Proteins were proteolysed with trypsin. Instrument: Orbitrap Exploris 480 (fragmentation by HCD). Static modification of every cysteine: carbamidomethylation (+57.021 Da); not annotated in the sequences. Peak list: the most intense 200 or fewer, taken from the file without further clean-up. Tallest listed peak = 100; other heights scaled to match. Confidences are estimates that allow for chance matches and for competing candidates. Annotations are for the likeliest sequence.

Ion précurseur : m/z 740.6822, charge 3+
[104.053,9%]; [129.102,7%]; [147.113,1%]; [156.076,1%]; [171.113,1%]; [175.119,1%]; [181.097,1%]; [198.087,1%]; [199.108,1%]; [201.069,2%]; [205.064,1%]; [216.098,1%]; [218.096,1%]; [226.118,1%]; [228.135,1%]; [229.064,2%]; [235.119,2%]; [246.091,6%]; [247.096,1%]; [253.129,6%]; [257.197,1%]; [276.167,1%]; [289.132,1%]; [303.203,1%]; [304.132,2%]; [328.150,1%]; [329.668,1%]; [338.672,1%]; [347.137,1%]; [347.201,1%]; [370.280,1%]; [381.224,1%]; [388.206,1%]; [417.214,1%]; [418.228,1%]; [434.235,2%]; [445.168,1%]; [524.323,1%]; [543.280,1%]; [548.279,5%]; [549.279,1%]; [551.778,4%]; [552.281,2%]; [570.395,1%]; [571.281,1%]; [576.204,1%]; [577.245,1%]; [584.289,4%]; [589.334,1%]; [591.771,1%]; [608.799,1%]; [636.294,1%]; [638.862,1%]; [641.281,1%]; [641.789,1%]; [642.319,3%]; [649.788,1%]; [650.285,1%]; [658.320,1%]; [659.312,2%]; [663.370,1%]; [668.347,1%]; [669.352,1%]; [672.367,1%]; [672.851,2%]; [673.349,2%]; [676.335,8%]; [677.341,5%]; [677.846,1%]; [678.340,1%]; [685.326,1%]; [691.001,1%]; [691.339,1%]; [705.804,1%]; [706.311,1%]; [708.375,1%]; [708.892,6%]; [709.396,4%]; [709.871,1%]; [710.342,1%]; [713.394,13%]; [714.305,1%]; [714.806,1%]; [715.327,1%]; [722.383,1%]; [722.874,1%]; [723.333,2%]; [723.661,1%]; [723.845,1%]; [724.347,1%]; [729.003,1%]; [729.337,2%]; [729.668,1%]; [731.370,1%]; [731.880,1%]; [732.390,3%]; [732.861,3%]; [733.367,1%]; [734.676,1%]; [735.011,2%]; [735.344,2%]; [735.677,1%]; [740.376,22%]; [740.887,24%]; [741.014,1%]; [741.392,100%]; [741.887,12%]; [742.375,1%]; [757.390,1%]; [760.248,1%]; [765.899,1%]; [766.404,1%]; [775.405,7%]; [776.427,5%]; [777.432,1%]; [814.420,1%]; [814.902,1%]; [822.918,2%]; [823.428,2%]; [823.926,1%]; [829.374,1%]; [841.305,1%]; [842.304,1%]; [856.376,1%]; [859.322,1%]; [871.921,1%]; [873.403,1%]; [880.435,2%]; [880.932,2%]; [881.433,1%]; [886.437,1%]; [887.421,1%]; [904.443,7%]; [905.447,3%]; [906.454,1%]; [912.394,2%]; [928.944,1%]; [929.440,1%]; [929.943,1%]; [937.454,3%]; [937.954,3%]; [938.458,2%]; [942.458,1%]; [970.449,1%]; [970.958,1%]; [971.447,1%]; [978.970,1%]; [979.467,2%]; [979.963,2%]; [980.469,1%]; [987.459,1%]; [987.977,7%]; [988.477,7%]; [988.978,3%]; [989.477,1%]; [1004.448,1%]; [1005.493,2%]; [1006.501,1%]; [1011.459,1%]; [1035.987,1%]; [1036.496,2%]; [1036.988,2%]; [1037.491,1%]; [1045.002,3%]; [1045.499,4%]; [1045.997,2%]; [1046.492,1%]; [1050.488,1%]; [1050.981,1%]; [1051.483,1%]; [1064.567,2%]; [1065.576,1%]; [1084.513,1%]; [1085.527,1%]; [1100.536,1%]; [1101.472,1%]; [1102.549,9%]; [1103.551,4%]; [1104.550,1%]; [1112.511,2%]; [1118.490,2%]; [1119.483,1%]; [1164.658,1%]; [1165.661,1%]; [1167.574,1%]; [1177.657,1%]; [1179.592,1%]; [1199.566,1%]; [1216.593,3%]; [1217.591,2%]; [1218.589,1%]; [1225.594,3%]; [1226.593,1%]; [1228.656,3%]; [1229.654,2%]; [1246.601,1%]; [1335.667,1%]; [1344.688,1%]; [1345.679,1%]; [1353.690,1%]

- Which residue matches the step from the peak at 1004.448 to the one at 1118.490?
  The distance between the peaks is 114.042, which fits the residue mass of asparagine (N), 114.043.

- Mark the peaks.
  175.119  y1
276.167  y2
347.201  y3
434.235  y4
548.279  y5
676.335  y6
338.672  y6(2+)
775.405  y7
388.206  y7(2+)
904.443  y8
1005.493  y9
1102.549  y10
551.778  y10(2+)
1216.593  y11
608.799  y11(2+)
1344.688  y12
672.851  y12(2+)
722.383  y13(2+)
765.899  y14(2+)
822.918  y15(2+)
880.435  y16(2+)
937.454  y17(2+)
987.977  y18(2+)
1045.002  y19(2+)
246.091  b2
347.137  b3
576.204  b5
1004.448  b9
1118.490  b10
417.214  y4-17
658.320  y6-18
659.312  y6-17
329.668  y6-18(2+)
757.390  y7-18
886.437  y8-18
887.421  y8-17
1199.566  y11-17
871.921  y16-17(2+)
928.944  y17-17(2+)
978.970  y18-18(2+)
979.467  y18-17(2+)
1035.987  y19-18(2+)
1036.496  y19-17(2+)
229.064  b2-17
859.322  b8-17
1101.472  b10-17
649.788  b12-18(2+)
714.806  b13-17(2+)
218.096  a2
734.676  precursor-18(3+)
735.011  precursor-17(3+)
171.113  internal PT-28
181.097  internal PT-18
198.087  internal NT-18
199.108  internal PT
216.098  internal NT
228.135  internal VQ
328.150  internal PTE
445.168  internal NTND
104.053  Imm-M
247.096  b2+i
549.279  y5+i
552.281  y10(2+)+i
650.285  b12-18(2+)+i
673.349  y12(2+)+i
677.341  y6+i
678.340  y6+2i
735.344  precursor-17(3+)+i
735.677  precursor-17(3+)+2i
766.404  y14(2+)+i
880.932  y16(2+)+i
881.433  y16(2+)+2i
905.447  y8+i
906.454  y8+2i
929.440  y17-17(2+)+i
929.943  y17-17(2+)+2i
937.954  y17(2+)+i
938.458  y17(2+)+2i
979.963  y18-17(2+)+i
980.469  y18-17(2+)+2i
988.477  y18(2+)+i
988.978  y18(2+)+2i
989.477  y18(2+)+3i
1006.501  y9+i
1045.499  y19(2+)+i
1045.997  y19(2+)+2i
1046.492  y19(2+)+3i
1103.551  y10+i
1104.550  y10+2i
1119.483  b10+i
1217.591  y11+i
1218.589  y11+2i

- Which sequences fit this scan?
  MNTNDNSVKNPTEVQNSATR - firm, 99%
Probable co-eluting peptide: KKLTVSDEYNGVK, 2+, precursor 740.90. Ions: y1 147.113, b2 257.197, y3 303.203, b3 370.280, b5 570.395, b9 1064.567